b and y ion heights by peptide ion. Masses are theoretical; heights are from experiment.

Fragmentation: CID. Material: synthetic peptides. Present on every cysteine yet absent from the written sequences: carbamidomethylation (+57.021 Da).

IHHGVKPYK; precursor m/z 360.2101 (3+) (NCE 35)
147.113=9 [y1]
194.608=4 [b3^2+]
204.118=4 [y3^2+]
223.119=6 [b4^2+]
251.150=59 [b2]
268.166=4 [y4^2+]
272.653=9 [b5^2+]
310.176=11 [y2]
317.700=4 [y5^2+]
336.701=62 [b6^2+]
346.211=25 [y6^2+]
385.227=10 [b7^2+]
388.209=10 [b3]
407.229=59 [y3]
414.740=100 [y7^2+]
445.231=3 [b4]
466.759=40 [b8^2+]
483.269=99 [y8^2+]
535.324=7 [y4]
544.299=25 [b5]
634.392=2 [y5]
672.394=4 [b6]
691.414=7 [y6]

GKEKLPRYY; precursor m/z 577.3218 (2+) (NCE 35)
182.081=7 [y1]
186.124=11 [b2]
222.134=3 [b4^2+]
278.676=1 [b5^2+]
315.166=18 [b3]
327.203=2 [b6^2+]
345.145=4 [y2]
356.195=2 [y5^2+]
405.253=3 [b7^2+]
420.242=11 [y6^2+]
443.261=16 [b4]
484.764=7 [y7^2+]
486.785=51 [b8^2+]
501.246=3 [y3]
548.811=8 [y8^2+]
556.345=26 [b5]
598.298=100 [y4]
653.398=1 [b6]
711.382=52 [y5]
809.499=3 [b7]
839.477=39 [y6]
968.520=29 [y7]
972.562=5 [b8]

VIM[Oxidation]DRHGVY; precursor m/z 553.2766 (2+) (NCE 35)
182.081=4 [y1]
213.160=5 [b2]
238.119=1 [y4^2+]
281.150=2 [y2]
338.171=2 [y3]
360.195=2 [b3]
384.695=3 [b6^2+]
413.205=41 [b7^2+]
447.200=22 [y7^2+]
462.740=100 [b8^2+]
475.222=13 [b4]
475.230=13 [y4]
503.742=15 [y8^2+]
631.323=18 [b5]
631.331=18 [y5]
746.358=7 [y6]
768.382=9 [b6]
825.404=8 [b7]
893.393=17 [y7]
924.472=3 [b8]
1006.477=1 [y8]

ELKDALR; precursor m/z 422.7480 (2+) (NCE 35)
175.119=14 [y1]
237.637=1 [y4^2+]
243.134=6 [b2]
279.150=1 [b5^2+]
288.203=13 [y2]
301.685=19 [y5^2+]
335.692=1 [b6^2+]
358.227=100 [y6^2+]
359.240=32 [y3]
371.229=3 [b3]
474.267=43 [y4]
486.256=10 [b4]
557.293=3 [b5]
602.362=27 [y5]
670.377=5 [b6]
715.446=2 [y6]

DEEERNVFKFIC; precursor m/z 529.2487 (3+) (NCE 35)
179.048=37 [y1]
245.077=20 [b2]
284.152=5 [y4^2+]
292.133=11 [y2]
330.135=6 [b5^2+]
374.119=7 [b3]
387.157=12 [b6^2+]
407.220=11 [y6^2+]
436.691=48 [b7^2+]
439.201=40 [y3]
464.241=27 [y7^2+]
510.225=53 [b8^2+]
542.292=10 [y8^2+]
567.296=17 [y4]
574.273=15 [b9^2+]
606.813=29 [y9^2+]
659.263=10 [b5]
671.335=100 [y10^2+]
704.349=82 [b11^2+]
714.364=65 [y5]
735.856=6 [y11^2+]
773.306=16 [b6]
813.433=9 [y6]
872.374=7 [b7]
927.476=4 [y7]
1019.443=2 [b8]
1147.538=1 [b9]

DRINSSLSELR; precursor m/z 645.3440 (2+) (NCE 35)
272.135=2 [b2]
288.203=28 [y2]
293.651=1 [b5^2+]
309.184=1 [y5^2+]
385.219=1 [b3]
417.246=1 [y3]
437.225=1 [b8^2+]
453.238=1 [y8^2+]
499.262=1 [b4]
501.746=1 [b9^2+]
504.278=2 [y4]
558.288=1 [b10^2+]
586.294=1 [b5]
587.831=100 [y10^2+]
617.362=3 [y5]
673.326=1 [b6]
704.394=3 [y6]
786.410=3 [b7]
791.426=5 [y7]
873.442=2 [b8]
905.469=7 [y8]
1002.485=36 [b9]
1018.553=8 [y9]
1115.569=6 [b10]

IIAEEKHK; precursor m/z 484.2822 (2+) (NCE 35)
147.113=15 [y1]
227.175=22 [b2]
271.158=7 [y4^2+]
284.172=21 [y2]
298.213=5 [b3]
371.198=37 [y6^2+]
411.229=16 [b7^2+]
412.267=44 [y3]
427.255=42 [b4]
427.740=42 [y7^2+]
541.309=11 [y4]
556.298=15 [b5]
670.352=12 [y5]
684.393=20 [b6]
741.389=100 [y6]
821.452=25 [b7]
854.473=9 [y7]

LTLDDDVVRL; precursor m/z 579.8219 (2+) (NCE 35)
215.139=20 [b2]
288.203=29 [y2]
301.187=1 [y5^2+]
328.223=1 [b3]
387.271=20 [y3]
416.214=1 [y7^2+]
443.250=11 [b4]
472.756=31 [y8^2+]
486.340=9 [y4]
514.275=76 [b9^2+]
523.280=7 [y9^2+]
558.277=10 [b5]
601.367=12 [y5]
673.304=5 [b6]
716.394=25 [y6]
772.372=6 [b7]
831.421=54 [y7]
871.441=13 [b8]
944.505=100 [y8]
1027.542=3 [b9]
1045.552=9 [y9]

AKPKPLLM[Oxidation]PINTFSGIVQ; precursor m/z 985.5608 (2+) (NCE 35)
359.229=1 [y3]
416.250=1 [y4]
425.287=2 [b4]
496.802=1 [b9^2+]
503.282=3 [y5]
522.340=1 [b5]
553.344=1 [b10^2+]
635.424=3 [b6]
650.351=2 [y6]
734.423=2 [b13^2+]
748.508=8 [b7]
751.398=2 [y7]
777.939=4 [b14^2+]
806.450=9 [b15^2+]
837.468=1 [y15^2+]
865.441=4 [y8]
895.543=23 [b8]
912.526=100 [b17^2+]
978.525=1 [y9]
992.596=1 [b9]
1075.578=14 [y10]
1105.680=8 [b10]
1219.723=5 [b11]
1222.614=4 [y11]
1320.771=3 [b12]
1335.698=1 [y12]
1448.782=1 [y13]
1467.839=8 [b13]
1545.834=8 [y14]
1554.871=3 [b14]
1611.893=1 [b15]
1673.929=1 [y15]
1724.977=6 [b16]
1770.982=1 [y16]
1824.045=1 [b17]

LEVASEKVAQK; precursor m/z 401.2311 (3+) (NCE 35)
147.113=1 [y1]
223.142=1 [y4^2+]
243.134=29 [b2]
275.171=1 [y2]
287.190=1 [y5^2+]
342.202=3 [b3]
346.208=1 [y3]
379.208=1 [b7^2+]
395.227=11 [y7^2+]
413.239=1 [b4]
428.742=1 [b8^2+]
430.745=13 [y8^2+]
445.277=2 [y4]
464.261=1 [b9^2+]
480.280=100 [y9^2+]
500.271=1 [b5]
528.290=1 [b10^2+]
544.801=48 [y10^2+]
573.372=1 [y5]
629.314=1 [b6]
702.414=1 [y6]
757.409=1 [b7]
789.446=1 [y7]
856.477=1 [b8]
860.484=1 [y8]
927.515=1 [b9]

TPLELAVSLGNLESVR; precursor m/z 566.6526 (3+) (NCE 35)
175.119=4 [y1]
181.113=2 [y3^2+]
199.108=7 [b2]
274.187=5 [y2]
302.177=5 [y5^2+]
312.192=4 [b3]
359.198=13 [y6^2+]
361.219=39 [y3]
387.709=8 [y7^2+]
441.234=3 [b4]
444.251=23 [y8^2+]
487.767=24 [y9^2+]
490.262=100 [y4]
537.301=18 [y10^2+]
554.318=29 [b5]
572.820=1 [y11^2+]
603.346=23 [y5]
625.356=20 [b6]
629.362=5 [y12^2+]
693.883=8 [y13^2+]
717.389=30 [y6]
724.424=43 [b7]
750.425=9 [y14^2+]
774.410=44 [y7]
811.456=25 [b8]
887.495=5 [y8]
924.540=5 [b9]
974.527=2 [y9]
981.562=4 [b10]
1073.595=1 [y10]
1095.604=9 [b11]

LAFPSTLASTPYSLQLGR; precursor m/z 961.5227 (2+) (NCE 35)
332.197=1 [b3]
345.224=3 [y3]
429.250=1 [b4]
473.283=8 [y4]
516.282=2 [b5]
561.301=1 [y10^2+]
586.367=4 [y5]
617.329=6 [b6]
653.362=1 [y12^2+]
673.399=6 [y6]
703.886=1 [y13^2+]
730.413=12 [b7]
747.402=1 [y14^2+]
795.928=100 [y15^2+]
801.451=18 [b8]
836.462=2 [y7]
869.462=59 [y16^2+]
888.483=7 [b9]
904.981=1 [y17^2+]
933.515=84 [y8]
989.530=7 [b10]
1034.563=30 [y9]
1086.583=4 [b11]
1121.595=45 [y10]
1192.632=44 [y11]
1249.646=2 [b12]
1305.716=13 [y12]
1336.678=1 [b13]
1406.764=4 [y13]
1449.762=3 [b14]
1493.796=3 [y14]
1577.821=3 [b15]
1590.849=6 [y15]
1690.905=2 [b16]
1737.917=1 [y16]
1747.927=1 [b17]

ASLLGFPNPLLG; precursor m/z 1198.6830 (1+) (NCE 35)
399.260=3 [y4]
589.334=2 [b6]
610.356=28 [y6]
686.387=1 [b7]
757.424=5 [y7]
800.430=4 [b8]
814.446=13 [y8]
897.483=12 [b9]
927.530=12 [y9]
1010.567=41 [b10]
1040.614=4 [y10]
1123.651=100 [b11]
1127.646=1 [y11]